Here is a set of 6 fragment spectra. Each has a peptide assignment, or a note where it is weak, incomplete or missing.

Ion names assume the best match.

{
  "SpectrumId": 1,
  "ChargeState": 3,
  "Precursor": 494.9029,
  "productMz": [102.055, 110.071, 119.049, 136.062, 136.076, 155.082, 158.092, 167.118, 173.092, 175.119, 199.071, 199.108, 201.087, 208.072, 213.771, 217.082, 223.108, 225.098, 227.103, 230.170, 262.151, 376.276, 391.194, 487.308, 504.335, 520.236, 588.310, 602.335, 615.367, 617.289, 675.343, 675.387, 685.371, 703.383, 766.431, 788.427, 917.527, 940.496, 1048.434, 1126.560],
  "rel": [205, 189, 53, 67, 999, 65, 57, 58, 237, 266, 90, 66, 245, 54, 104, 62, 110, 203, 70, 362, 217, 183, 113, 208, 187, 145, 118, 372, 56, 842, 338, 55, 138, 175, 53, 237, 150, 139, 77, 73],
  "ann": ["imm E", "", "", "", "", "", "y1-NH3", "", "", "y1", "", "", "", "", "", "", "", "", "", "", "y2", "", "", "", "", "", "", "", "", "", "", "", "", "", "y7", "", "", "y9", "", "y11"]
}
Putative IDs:
- [Acetyl]-AENGESSGPPRPSR - 90%
From protein: Ubiquilin-2 (UBQLN2, Q9UHD9)
Measured neutral mass: 1481.687 Da

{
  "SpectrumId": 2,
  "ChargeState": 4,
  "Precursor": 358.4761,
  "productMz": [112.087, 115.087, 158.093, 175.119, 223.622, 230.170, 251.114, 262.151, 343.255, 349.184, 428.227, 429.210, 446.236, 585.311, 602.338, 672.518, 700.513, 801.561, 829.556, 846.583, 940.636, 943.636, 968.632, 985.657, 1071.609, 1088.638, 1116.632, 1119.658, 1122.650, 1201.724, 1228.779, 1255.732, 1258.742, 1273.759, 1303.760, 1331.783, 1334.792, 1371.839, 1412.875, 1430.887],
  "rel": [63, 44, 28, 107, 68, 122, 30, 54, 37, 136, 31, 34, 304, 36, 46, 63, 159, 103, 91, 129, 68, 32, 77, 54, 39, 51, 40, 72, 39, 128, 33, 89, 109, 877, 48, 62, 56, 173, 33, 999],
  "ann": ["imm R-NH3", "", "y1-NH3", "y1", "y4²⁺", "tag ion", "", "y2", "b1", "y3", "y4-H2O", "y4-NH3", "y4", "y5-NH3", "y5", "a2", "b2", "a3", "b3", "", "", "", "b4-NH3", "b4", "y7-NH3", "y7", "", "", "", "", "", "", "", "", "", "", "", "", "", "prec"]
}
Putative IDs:
- [TMT6plex]-LK[TMT6plex]ERPSSR - 99%
From protein: Tight junction protein 2 (TJP2, Q9UDY2)
Measured neutral mass: 1429.875 Da

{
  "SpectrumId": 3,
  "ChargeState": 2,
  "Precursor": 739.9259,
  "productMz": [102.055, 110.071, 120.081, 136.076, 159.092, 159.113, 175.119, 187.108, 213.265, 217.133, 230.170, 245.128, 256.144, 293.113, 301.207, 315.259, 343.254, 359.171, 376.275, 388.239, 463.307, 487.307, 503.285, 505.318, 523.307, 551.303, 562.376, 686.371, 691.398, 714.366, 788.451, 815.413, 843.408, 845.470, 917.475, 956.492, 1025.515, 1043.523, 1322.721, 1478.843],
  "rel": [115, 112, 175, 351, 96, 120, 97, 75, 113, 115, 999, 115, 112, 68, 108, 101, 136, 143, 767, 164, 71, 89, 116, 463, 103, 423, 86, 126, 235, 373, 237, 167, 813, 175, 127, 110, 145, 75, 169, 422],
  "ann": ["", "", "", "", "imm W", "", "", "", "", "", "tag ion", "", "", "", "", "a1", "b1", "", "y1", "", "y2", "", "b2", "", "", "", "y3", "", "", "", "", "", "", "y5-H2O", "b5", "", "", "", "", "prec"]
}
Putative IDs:
- [TMT6plex]-IC[Carbamidomethyl]IWDVSK[TMT6plex] - 99%
From protein: Dual E2 ubiquitin-conjugating enzyme/E3 ubiquitin-protein ligase BIRC6 (BIRC6, Q9NR09)
Measured neutral mass: 1477.837 Da

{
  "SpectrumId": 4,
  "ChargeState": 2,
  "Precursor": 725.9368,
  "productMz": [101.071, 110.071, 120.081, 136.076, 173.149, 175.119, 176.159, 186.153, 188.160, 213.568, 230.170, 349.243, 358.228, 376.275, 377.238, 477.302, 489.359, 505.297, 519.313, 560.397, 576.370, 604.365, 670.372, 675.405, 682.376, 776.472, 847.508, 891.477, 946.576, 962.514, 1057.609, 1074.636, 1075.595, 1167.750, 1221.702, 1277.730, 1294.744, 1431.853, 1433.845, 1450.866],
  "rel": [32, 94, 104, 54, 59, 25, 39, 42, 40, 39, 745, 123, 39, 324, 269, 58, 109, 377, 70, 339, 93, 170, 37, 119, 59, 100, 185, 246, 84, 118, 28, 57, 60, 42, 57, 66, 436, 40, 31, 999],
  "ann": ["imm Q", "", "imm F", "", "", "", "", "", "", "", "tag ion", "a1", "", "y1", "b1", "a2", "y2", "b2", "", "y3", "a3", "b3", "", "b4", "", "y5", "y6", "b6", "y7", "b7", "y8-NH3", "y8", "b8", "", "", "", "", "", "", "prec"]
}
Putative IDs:
- [TMT6plex]-FQVATDALK[TMT6plex] - 99%
From protein: Nuclear mitotic apparatus protein 1 (NUMA1, Q14980)
Measured neutral mass: 1449.859 Da

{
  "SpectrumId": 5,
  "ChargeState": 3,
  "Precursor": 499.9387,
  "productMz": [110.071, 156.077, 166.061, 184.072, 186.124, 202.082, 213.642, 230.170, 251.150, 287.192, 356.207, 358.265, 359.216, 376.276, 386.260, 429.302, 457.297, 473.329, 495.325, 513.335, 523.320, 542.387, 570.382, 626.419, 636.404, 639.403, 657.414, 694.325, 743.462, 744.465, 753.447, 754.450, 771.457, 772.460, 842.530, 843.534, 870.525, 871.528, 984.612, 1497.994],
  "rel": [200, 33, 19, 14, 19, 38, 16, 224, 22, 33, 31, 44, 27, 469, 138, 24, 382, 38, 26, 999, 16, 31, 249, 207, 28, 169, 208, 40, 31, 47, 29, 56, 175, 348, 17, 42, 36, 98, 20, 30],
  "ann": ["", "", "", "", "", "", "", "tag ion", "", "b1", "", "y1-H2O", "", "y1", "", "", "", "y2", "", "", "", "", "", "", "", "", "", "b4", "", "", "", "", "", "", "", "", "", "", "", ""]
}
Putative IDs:
- [TMT6plex]-GEYDMTVPK[TMT6plex] - 35%
- [TMT6plex]-GEYDVTMPK[TMT6plex] - 25%
Measured neutral mass: 1496.794 Da

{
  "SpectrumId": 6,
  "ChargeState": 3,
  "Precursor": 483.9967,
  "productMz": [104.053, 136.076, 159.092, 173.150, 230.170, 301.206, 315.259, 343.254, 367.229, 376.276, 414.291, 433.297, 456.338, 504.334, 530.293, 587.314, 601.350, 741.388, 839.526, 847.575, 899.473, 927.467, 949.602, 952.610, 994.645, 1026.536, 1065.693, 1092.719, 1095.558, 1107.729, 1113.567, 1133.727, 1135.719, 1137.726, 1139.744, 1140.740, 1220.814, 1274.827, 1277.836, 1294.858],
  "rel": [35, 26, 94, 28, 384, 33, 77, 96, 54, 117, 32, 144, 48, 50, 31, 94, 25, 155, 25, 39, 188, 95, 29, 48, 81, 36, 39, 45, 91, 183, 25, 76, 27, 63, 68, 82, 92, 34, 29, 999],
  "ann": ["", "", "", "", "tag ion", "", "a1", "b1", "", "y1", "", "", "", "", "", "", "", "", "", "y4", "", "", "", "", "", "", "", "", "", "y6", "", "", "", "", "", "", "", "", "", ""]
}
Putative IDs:
- [TMT6plex]-LFIGGK[TMT6plex]K[TMT6plex] - 50%
- [TMT6plex]-LIFGGK[TMT6plex]K[TMT6plex] - 15%
Measured neutral mass: 1448.968 Da

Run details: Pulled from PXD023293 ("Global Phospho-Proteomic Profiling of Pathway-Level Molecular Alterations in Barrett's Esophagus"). The sample was sourced from Homo sapiens. The proteins were cleaved with trypsin. Note that the instrument was Q Exactive HF-X. Fragments with a clear isotope pattern were recalculated as singly charged ions.